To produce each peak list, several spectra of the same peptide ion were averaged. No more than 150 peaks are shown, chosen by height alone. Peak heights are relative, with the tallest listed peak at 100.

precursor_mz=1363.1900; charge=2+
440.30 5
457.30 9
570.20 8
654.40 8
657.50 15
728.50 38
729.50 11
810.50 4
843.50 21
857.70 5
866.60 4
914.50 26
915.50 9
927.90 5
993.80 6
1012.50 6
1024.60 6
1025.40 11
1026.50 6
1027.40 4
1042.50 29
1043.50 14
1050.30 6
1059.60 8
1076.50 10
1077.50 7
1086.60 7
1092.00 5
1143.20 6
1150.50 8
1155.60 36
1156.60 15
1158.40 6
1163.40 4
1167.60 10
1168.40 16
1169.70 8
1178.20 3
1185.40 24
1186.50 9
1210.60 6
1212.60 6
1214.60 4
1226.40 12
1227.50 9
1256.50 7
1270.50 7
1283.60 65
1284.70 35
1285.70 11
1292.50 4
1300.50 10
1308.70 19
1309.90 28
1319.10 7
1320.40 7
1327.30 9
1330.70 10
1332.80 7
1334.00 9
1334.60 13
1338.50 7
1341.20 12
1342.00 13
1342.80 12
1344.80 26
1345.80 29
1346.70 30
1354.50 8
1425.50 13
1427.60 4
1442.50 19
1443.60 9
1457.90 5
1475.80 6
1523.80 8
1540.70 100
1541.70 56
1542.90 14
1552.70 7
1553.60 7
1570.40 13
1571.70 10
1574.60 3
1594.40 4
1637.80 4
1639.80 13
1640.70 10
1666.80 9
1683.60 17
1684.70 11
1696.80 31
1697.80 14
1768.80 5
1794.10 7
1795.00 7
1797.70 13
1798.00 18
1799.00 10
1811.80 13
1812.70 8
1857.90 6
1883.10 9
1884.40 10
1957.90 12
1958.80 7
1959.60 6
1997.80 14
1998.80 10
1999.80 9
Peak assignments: 440.30 [y4-NH3], 457.30 [y4], 570.20 [y5], 654.40 [b7], 657.50 [y6], 728.50 [y7], 729.50 [y7+i], 843.50 [y8], 914.50 [y9], 915.50 [y9+i], 1012.50 [b10-NH3], 1024.60 [y10-H2O], 1025.40 [y10-NH3], 1026.50 [y10-NH3+i], 1042.50 [y10], 1043.50 [y10+i], 1086.60 [b11], 1155.60 [y11], 1156.60 [y11+i], 1167.60 [b12-H2O], 1168.40 [b12-NH3], 1185.40 [b12], 1186.50 [b12+i], 1226.40 [y12], 1227.50 [y12+i], 1256.50 [y24²⁺], 1283.60 [y13], 1284.70 [y13+i], 1334.60 [y26²⁺], 1425.50 [b14-NH3], 1442.50 [b14], 1443.60 [b14+i], 1523.80 [y15-NH3], 1540.70 [y15], 1541.70 [y15+i], 1552.70 [b16-H2O], 1639.80 [y16], 1640.70 [y16+i], 1666.80 [b17-NH3], 1696.80 [y17], 1697.80 [y17+i], 1798.00 [y18], 1799.00 [y18+i], 1811.80 [b18], 1812.70 [b18+i], 1883.10 [b19], 1957.90 [y19], 1958.80 [y19+i], 1997.80 [b20], 1998.80 [b20+i]
Assignment: GGVDVIINC(+57.02)TGVWAGALQADASLQPGR
Posterior probability: 0.99
Modifications: carbamidomethylation on C9
Molecular formula: C117H189N35O38S
Theoretical neutral mass: 2724.3653 Da
Stretches of unproven order: G2-V3, D4-I7, W13-A14, Q24-R27

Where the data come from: Sample source (organism): Rattus norvegicus. The experiment used CID for fragmentation. Fragments were measured at unit resolution, so match them within 0.5 m/z.